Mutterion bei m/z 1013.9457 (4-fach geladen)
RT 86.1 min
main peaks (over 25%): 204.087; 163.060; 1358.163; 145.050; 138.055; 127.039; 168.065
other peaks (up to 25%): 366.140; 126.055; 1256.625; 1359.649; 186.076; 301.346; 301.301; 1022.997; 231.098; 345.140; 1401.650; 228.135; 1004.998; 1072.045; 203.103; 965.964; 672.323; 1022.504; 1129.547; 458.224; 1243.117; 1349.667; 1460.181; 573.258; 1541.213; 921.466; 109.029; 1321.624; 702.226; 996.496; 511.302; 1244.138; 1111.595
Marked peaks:
- ox HexNAc fragment, 138.055
- ox HexNAc-2H2O, 168.065
- ox HexNAc-H2O, 186.076
- a2, 203.103
- ox HexNAc, 204.087
- internal NL, 228.135
- b2, 231.098
- b3, 345.140
- ox HexHexNAc, 366.140
- b4, 458.224
- y4, 511.302
- b5, 573.258
- b6, 672.323
- b10, 1111.595
- Y0^2+, 1256.625
- Y1^2+, 1358.163
- y12, 1401.650
Best candidate: TENLDVIVN[Glycan:HexNAc2Hex7]ISDTESWGQHVQK (fairly confident)
Calculated monoisotopic mass: 4051.7527 Da
Protein match: Sodium/potassium-transporting ATPase subunit beta-2 (Atp1b2, P14231)
Location: 88-109
Order taken from the database: T1-E2, I7-I10, S11-Q18, H19-K22

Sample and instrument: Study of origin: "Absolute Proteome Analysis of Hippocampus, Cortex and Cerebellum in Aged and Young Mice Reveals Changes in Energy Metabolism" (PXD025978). Organism(s): Mus musculus. Sample conditions: strain: C57BL/10J; extract: SDS lysate, MED FASP LysC and trypsin digest. The digest was prepared with trypsin. The instrument in this experiment was Q Exactive HF; ions were fragmented by HCD.